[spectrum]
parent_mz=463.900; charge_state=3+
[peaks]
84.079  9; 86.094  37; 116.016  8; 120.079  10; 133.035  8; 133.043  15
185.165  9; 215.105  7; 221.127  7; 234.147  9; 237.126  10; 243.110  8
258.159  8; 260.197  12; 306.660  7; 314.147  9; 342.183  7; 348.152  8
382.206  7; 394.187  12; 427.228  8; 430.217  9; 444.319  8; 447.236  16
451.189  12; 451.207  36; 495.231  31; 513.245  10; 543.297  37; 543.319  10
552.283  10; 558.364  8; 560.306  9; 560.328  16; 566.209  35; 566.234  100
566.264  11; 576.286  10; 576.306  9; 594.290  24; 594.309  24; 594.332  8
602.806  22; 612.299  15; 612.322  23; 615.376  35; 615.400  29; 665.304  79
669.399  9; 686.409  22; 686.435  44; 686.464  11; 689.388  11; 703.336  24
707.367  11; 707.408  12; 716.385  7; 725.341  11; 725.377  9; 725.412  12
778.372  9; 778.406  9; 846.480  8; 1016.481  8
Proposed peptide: FTYTVLVDGC[+57.0215]SK
Probability: 90%
Mods: carbamidomethylation on C10; Chemical formula: C62H96N14O20S; Explained intensity: 36%; Backbone bonds with an ion: 5 of 11; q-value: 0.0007; Organism: Homo sapiens; Measured neutral mass: 1388.678 Da; Residues whose order the peaks leave open: F1-V5, G9-C10, S11-K12
Peak labels: 234.147 (y2 +SK) | 451.189 (y4 +GC[+57.0215]) | 566.234 (y5 +D) | 665.304 (y6 +V) | 778.372 (y7 +L) | 612.299 (b5) | 725.377 (b6 +L) | 430.217 (y8-H2O++) | 495.231 (b4-H2O) | 594.290 (b5-H2O) | 707.367 (b6-H2O) | 221.127 (a2) | 84.079 (immonium K-NH3) | 86.094 (immonium L/I) | 120.079 (immonium F) | 133.043 (immonium C(cam))

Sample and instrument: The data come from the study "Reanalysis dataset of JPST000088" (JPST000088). The biological source of the sample is Homo sapiens. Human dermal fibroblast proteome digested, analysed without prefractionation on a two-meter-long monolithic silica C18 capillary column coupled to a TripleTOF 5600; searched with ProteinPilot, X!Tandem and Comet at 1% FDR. Digestion of the proteins employed trypsin. Run on TripleTOF 5600.